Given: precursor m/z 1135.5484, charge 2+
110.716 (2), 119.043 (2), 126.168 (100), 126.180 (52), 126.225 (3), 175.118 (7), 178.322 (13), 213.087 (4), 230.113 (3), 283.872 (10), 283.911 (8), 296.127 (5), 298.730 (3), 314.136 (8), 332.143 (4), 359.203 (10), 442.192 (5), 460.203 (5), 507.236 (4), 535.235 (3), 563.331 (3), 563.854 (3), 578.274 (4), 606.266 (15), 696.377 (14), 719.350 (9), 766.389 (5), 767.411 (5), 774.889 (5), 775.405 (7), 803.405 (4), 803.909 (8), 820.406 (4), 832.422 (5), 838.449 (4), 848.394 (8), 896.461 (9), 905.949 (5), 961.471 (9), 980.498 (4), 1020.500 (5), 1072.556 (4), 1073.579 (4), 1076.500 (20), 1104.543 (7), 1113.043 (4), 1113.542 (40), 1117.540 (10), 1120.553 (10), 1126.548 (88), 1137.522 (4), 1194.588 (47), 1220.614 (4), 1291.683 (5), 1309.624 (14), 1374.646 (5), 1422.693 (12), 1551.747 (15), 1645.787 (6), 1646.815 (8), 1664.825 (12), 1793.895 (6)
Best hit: FYSHAIELDPSNPSYFLNR (99%)
Elemental formula: C105H148N26O31; Calculated mass: 2269.0804 Da; Precursor mass error: +0.8 ppm; Matched intensity: 42%; Bonds covered: 9 of 18; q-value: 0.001; Order taken from the database: F1-Y2, S3-H4, P10-N12, P13-N18
What each peak is:
1126.548 → p-H2O 2+
1194.588 → y10
1076.500 → b9
1551.747 → y13
606.266 → b5
1309.624 → y11
1422.693 → y12
1664.825 → y14
961.471 → b8
719.350 → b6
896.461 → y7
848.394 → b7
1646.815 → y14-H2O
175.118 → y1
1374.646 → b12
213.087 → int(DP)
578.274 → b10-H2O 2+
507.236 → a4
980.498 → y17 2+
535.235 → b4

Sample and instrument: Organisms in this study: Yarrowia lipolytica and Rhodotorula toruloides. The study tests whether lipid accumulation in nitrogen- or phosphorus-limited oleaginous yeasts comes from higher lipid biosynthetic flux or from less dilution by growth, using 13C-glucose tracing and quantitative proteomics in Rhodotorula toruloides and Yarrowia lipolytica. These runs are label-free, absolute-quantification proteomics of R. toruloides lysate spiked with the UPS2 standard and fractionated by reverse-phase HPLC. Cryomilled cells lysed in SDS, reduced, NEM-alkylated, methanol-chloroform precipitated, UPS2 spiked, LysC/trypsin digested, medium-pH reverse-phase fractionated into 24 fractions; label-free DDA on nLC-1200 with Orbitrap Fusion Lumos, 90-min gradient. Experimental condition: strain: IFO0880; material: cells; method: label-free data-dependent acquisition, Orbitrap Fusion Lumos. The protease here was trypsin. Frag. method: HCD.